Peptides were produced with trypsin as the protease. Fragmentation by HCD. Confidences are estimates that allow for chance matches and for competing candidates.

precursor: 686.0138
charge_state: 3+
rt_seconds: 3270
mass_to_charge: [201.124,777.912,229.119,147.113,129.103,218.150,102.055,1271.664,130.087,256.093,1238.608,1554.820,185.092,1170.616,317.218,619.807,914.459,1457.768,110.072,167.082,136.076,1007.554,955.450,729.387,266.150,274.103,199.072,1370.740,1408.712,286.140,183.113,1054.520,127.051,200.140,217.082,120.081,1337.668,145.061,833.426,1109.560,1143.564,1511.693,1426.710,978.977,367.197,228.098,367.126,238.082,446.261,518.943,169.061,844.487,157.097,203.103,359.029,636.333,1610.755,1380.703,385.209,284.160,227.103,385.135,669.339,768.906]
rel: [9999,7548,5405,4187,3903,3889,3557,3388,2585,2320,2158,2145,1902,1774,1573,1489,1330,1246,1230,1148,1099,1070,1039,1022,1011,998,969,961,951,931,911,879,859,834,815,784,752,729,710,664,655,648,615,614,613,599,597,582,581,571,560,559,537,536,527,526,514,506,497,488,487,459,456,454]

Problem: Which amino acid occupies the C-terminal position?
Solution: It is lysine (K).

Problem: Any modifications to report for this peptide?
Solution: The answer is no.

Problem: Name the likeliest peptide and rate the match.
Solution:
#1 VEGSEPSVTYYRLEEVAK | 99%

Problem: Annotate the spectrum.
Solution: y1 = 147.113, y2 = 218.150, y3 = 317.218, y4 = 446.261, y7 = 844.487, y8 = 1007.554, y9 = 1170.616, y10 = 1271.664, y10 2+ = 636.333, y11 = 1370.740, y12 = 1457.768, y12 2+ = 729.387, y13 = 1554.820, y13 2+ = 777.912, y16 2+ = 914.459, y17 2+ = 978.977, b2 = 229.119, b3 = 286.140, y1-H2O = 129.103, y1-NH3 = 130.087, y2-H2O = 200.140, y13-H2O 2+ = 768.906, y14-H2O 2+ = 833.426, a2 = 201.124, int GS-H2O = 127.051, int GS = 145.061, int PS-CO = 157.097, int PS-H2O = 167.082, int PS = 185.092, int SE-H2O = 199.072, int SE = 217.082, int EP = 227.103, int EGS-H2O = 256.093, int PSV-H2O = 266.150, int EGS = 274.103, int PSV = 284.160, int PSVT = 385.209, imm E = 102.055, imm Y = 136.076

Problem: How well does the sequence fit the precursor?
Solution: Calculated m/z 686.0126 implies an error of +1.7 ppm.

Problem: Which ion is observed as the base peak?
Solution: Identity of m/z 201.124: a2 - the first 2 residues (VE), charge 1+, minus CO.

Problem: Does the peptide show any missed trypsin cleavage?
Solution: n = 1; after R12.